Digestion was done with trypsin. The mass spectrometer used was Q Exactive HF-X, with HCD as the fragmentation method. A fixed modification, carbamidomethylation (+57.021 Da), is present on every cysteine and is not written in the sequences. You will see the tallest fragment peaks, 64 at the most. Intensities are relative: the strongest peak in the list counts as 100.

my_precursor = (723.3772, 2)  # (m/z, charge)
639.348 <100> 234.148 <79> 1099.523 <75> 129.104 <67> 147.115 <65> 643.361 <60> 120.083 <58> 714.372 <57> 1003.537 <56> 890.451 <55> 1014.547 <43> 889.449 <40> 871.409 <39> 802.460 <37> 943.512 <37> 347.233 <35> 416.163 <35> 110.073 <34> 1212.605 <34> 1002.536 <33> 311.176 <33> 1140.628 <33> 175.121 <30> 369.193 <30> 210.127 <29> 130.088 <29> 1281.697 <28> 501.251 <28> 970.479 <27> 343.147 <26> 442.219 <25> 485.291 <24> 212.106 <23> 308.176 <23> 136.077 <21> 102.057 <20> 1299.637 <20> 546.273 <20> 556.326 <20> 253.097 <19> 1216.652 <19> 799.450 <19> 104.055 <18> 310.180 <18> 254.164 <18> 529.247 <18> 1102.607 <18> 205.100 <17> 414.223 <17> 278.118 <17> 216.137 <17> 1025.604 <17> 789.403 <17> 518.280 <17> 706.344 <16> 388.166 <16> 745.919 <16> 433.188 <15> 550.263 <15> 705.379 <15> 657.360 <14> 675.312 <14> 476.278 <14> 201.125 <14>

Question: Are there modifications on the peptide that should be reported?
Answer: Nope.

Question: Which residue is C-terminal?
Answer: Lysine, written K.

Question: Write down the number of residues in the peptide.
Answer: 12 residues in total.

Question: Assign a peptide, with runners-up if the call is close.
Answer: RPDMLEEVELSK
Confidence: 99%

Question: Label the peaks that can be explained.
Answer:
| m/z | ion |
|---|---|
| 102.06 | immonium E |
| 104.06 | immonium M |
| 129.10 | y1-H2O |
| 130.09 | y1-NH3 |
| 147.12 | y1 |
| 216.14 | y2-H2O |
| 234.15 | y2 |
| 254.16 | b2 |
| 347.23 | y3 |
| 369.19 | b3 |
| 476.28 | y4 |
| 550.26 | b9++ |
| 714.37 | precursor-H2O++ |
| 871.41 | b7 |
| 970.48 | b8 |
| 1099.52 | b9 |
| 1212.61 | b10 |
| 1299.64 | b11 |
Another precursor seems to contribute: MPNVITIQENER [z=2] - y1 175.12, b3 343.15, b4 442.22, y5 675.31, y7 889.45, y8 1002.54